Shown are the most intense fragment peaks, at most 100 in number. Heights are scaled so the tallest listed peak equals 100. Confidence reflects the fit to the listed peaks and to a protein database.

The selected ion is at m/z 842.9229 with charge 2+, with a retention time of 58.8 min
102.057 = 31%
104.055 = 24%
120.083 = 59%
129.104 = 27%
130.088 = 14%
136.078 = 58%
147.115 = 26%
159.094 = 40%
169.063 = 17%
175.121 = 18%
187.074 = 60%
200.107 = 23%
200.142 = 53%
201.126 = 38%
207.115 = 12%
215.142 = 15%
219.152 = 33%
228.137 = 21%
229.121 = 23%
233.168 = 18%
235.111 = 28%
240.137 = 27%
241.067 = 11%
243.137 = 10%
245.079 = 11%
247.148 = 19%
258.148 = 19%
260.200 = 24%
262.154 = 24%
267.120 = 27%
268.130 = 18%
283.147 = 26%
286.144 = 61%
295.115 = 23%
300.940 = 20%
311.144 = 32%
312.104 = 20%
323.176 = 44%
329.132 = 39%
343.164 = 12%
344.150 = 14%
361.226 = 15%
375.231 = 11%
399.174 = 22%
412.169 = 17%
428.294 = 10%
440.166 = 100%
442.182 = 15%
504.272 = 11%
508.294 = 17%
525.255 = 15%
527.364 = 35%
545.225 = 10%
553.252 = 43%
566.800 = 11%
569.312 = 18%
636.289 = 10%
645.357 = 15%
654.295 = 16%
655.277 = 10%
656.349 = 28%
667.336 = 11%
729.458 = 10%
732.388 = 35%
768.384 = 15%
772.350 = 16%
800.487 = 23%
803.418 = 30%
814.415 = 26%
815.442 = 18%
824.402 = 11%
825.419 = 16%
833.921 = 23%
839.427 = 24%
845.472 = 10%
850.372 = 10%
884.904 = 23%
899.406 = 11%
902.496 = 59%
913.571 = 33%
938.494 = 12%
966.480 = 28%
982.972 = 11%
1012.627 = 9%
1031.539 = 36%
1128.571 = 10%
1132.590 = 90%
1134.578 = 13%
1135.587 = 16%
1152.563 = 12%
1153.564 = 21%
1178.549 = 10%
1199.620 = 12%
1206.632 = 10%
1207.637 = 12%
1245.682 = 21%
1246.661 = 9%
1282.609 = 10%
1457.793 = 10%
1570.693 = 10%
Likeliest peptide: C[+39.9949]PAQITEGLSHFVSR
Confidence in the match: 75%
Measured neutral mass: 1683.831 Da
Labelled peaks: 102.057 (immonium E), 120.083 (immonium F), 175.121 (y1+), 240.137 (internal-GLS-H2O), 241.067 (b2+), 258.148 (internal-GLS), 262.154 (y2+), 312.104 (b3+), 361.226 (y3+), 412.169 (a4+), 440.166 (b4+), 508.294 (y4+), 525.255 (a5+), 553.252 (b5+), 566.800 (y10++), 636.289 (b6-H2O+), 645.357 (y5+), 654.295 (b6+), 732.388 (y6+), 833.921 (parent-H2O++), 845.472 (y7+), 902.496 (y8+), 1031.539 (y9+), 1132.590 (y10+), 1245.682 (y11+)

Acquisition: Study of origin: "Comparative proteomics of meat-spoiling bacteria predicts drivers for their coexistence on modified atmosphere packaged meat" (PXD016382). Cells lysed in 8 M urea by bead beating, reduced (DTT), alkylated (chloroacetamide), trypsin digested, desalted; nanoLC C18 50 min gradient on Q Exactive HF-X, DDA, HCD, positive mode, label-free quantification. The sample: material: bacterial cells; medium: meat simulation medium; time: exponential growth phase. Digestion: trypsin. MS instrument: Q Exactive HF-X | fragmentation: HCD.